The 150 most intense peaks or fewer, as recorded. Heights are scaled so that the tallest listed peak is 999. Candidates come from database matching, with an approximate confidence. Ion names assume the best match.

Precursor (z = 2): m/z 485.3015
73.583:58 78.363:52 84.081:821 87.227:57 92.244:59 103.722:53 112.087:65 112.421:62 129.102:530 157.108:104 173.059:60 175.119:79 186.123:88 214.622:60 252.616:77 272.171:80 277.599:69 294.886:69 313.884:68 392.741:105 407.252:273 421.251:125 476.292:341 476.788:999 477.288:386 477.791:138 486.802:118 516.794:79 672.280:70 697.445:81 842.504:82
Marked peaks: 476.788: prec-NH3²⁺; 84.081: K-NH3 immonium; 477.288: prec-NH3²⁺+i; 476.292: prec-H2O²⁺; 477.791: prec-NH3²⁺+2i; 421.251: y8²⁺; 392.741: y7²⁺; 157.108: y1-H2O; 186.123: b2; 697.445: y6; 272.171: y2; 175.119: y1; 112.087: R-NH3 immonium
Call: KGSAVVRPR (confidence 0.99)
PTMs: none
Elemental formula: C41H76N16O11
Error: +0.5 ppm
Bonds covered: 5 of 8
Neutral mass: 968.588 Da
Stretches of unproven order: A4-R7

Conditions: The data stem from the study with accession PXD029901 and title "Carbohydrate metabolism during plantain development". The sample was prepared from Musa AAB Group. Recorded for this sample: material: fruit pulp; extract: phenol extraction, ammonium acetate precipitation, tryptic digest. Proteins were proteolysed with trypsin. What were the spectra measured on? Q Exactive.